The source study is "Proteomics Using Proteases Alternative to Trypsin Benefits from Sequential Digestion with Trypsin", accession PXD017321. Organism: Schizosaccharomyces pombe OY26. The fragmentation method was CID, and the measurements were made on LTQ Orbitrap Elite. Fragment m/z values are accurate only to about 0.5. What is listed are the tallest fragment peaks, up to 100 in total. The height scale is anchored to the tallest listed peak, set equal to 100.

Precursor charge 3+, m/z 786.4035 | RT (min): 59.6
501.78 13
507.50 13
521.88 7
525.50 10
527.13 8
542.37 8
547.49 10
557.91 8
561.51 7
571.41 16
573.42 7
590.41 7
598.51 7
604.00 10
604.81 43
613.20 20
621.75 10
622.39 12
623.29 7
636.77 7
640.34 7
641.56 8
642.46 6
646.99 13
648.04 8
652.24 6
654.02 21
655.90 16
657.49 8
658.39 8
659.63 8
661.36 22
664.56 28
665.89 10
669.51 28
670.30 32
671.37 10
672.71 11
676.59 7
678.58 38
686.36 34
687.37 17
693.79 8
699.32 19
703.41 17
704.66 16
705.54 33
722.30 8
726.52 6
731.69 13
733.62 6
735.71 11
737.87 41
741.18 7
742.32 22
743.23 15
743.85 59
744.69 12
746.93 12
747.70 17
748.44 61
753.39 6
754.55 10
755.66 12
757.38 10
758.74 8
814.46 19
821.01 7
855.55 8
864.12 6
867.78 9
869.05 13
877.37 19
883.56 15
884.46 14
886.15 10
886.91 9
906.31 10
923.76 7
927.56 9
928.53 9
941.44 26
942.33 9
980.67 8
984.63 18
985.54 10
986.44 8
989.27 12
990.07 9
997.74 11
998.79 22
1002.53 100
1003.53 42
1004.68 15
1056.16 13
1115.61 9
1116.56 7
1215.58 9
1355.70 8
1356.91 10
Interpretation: DEARTLKNQGELPETAKINET
Est. probability: 0.99
PTMs: none
Mass error: +0.7 ppm
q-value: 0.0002
Protein's organism: Schizosaccharomyces pombe
Peak annotations:
- y9, 1002.53
- y10, 1115.61
- y19^3, 705.54
- y20^3, 748.44
- b5, 573.42
- b6, 686.36
- b7, 814.46
- b11^2, 621.75
- b12, 1355.70
- b12^2, 678.58
- b16^2, 877.37
- b17^2, 941.44
- y6-H2O, 657.49
- b6+i, 687.37
- y9+i, 1003.53
- y10+i, 1116.56